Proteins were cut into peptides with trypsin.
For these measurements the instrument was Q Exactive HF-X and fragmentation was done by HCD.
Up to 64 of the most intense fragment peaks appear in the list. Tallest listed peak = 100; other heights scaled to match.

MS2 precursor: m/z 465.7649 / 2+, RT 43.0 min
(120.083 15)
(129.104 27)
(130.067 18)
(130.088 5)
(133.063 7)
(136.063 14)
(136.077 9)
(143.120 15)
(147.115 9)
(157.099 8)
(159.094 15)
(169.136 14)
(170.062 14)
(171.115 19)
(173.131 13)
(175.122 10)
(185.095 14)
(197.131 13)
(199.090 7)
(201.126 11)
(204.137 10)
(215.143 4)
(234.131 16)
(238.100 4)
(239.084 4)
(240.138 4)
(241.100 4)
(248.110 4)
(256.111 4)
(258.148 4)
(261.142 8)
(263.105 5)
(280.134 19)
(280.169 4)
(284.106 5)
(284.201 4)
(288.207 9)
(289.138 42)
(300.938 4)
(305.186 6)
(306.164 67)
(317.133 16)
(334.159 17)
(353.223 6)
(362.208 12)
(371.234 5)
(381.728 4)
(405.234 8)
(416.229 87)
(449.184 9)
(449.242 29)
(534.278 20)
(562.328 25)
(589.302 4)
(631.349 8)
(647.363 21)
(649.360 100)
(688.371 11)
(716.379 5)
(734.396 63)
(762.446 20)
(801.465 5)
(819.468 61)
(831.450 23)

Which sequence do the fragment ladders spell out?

Precursor m/z 465.7649 at 2+ works out to 929.515 Da neutral mass.

Stepping through the y ions from the C-terminus, beginning from water plus a proton (19.018):
y1 175.122: +156.104 = R
y3 405.234: +230.112 = perhaps M + V (order unknown)
y4 534.278: +129.044 = E
y5 647.363: +113.085 = L/I
y6 734.396: +87.033 = S
y7 831.450: +97.054 = P
The whole peptide (MH+) lies 99.07 above the last y ion, matching V

Partial sequence: VPSLE<gap 230.112>R. Leu and Ile weigh the same, so both are written L.

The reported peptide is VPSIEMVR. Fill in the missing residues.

230.112 Da is MV, whose residues add up to 230.109.
The whole peptide comes to 929.500 Da, against 929.515 measured.

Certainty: very high, 99%
Explained peaks: 416.229: y7++, 734.396: y6, 831.450: y7, 647.363: y5, 534.278: y4, 169.136: a2, 197.131: b2, 175.122: y1, 405.234: y3, 716.379: y6-H2O